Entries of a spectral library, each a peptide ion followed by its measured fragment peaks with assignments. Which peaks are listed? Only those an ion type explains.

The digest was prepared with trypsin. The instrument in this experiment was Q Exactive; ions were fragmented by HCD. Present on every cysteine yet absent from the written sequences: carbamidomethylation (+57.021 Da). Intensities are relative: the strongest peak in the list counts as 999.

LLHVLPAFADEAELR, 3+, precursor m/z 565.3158
120.081	999	immonium F
141.102	42	int. PA-CO
159.077	42	int. AD-CO
169.097	48	int. PA
175.119	223	y1
187.072	72	int. AD
199.181	42	a2
217.081	48	int. DE-CO
245.077	78	int. DE
288.203	232	y2
337.223	44	b6++
350.218	62	int. LHV
364.234	140	b3
417.246	127	y3
446.278	50	b8++
463.303	214	b4
488.283	337	y4
548.392	42	a5
576.389	331	b5
599.315	61	y5-H2O
617.326	297	y5
714.341	40	y6-H2O
732.352	581	y6
744.477	326	b7
785.376	54	y7-H2O
803.389	371	y7
891.544	126	b8
950.455	69	y8
P(correct): 0.99

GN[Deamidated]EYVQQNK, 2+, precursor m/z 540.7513
84.045	258	immonium E-H2O
84.082	372	immonium K-NH3
101.072	232	immonium Q
102.056	732	immonium E
129.102	849	y1-H2O
130.086	176	y1-NH3
136.076	436	immonium Y
147.113	405	y1
173.056	860	b2
261.156	285	y2
274.103	405	a3
302.098	551	b3
372.188	186	y3-NH3
389.215	230	y3
499.265	182	y4-H2O
500.248	413	y4-NH3
517.274	469	y4
616.342	629	y5
762.374	158	y6-NH3
779.405	999	y6
908.444	142	y7
P(correct): 0.98